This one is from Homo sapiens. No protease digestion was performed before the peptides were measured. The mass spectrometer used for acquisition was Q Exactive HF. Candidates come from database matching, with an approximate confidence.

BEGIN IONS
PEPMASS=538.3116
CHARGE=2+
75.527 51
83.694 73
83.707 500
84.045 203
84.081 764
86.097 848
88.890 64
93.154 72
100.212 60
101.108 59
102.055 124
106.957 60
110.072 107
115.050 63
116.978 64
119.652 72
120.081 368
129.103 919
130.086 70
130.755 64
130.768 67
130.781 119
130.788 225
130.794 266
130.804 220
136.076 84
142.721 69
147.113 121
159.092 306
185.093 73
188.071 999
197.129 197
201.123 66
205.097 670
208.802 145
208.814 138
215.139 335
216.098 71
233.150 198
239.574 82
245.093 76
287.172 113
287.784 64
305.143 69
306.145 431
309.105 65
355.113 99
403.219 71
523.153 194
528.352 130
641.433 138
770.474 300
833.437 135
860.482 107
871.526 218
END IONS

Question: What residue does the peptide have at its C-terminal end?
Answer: Tryptophan (W)

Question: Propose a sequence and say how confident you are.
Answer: TGKKIIETW - 99%

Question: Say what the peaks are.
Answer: {"84.045": "E-H2O immonium", "84.081": "K-NH3 immonium", "86.097": "L/I immonium", "101.108": "K immonium", "102.055": "E immonium", "159.092": "W immonium", "205.097": "y1", "287.172": "b3", "306.145": "y2", "528.352": "b5", "641.433": "b6", "770.474": "b7", "871.526": "b8"}

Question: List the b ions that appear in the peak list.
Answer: b3, b5, b6, b7 and b8.

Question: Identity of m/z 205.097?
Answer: m/z 205.097 is assigned as y1, that is, the last residue (W), charge 1+.

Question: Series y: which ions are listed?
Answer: y1 and y2.

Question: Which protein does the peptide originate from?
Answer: Dual specificity protein phosphatase 19 (DUSP19, Q8WTR2), residues 27 to 35.